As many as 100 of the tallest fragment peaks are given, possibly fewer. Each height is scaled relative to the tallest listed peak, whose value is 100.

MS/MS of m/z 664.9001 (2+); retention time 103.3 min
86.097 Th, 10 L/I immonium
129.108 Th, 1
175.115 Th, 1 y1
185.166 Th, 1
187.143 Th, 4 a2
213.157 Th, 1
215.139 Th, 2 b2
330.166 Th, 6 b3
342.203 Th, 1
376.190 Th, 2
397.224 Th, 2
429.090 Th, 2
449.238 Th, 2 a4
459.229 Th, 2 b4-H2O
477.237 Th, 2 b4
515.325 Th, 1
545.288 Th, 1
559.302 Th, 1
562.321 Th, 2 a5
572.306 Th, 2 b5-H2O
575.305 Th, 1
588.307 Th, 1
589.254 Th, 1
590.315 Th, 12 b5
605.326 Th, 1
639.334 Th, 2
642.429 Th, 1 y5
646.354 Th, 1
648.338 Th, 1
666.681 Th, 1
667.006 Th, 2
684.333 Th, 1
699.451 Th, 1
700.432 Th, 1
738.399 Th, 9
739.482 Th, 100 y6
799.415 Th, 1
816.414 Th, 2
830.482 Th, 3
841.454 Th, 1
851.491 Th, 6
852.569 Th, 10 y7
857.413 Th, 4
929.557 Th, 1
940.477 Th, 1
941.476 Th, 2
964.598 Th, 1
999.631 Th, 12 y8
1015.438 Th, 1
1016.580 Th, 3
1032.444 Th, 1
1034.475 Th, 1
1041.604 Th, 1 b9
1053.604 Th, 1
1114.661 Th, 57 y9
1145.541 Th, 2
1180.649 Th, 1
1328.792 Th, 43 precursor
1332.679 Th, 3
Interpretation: TLDFLPQLIIR
Assignment confidence: uncertain
Alternatives: TLDFLPQLILR [uncertain]
Measured neutral mass: 1327.786 Da

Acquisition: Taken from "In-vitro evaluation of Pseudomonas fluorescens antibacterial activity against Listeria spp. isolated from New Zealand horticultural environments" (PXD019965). Organism: Pseudomonas fluorescens. Sample conditions: material: cells; medium: BHI broth; time: 24 h growth; extract: whole-cell lysate, tryptic digest. Proteins were proteolysed with trypsin. Acquired on TripleTOF 6600.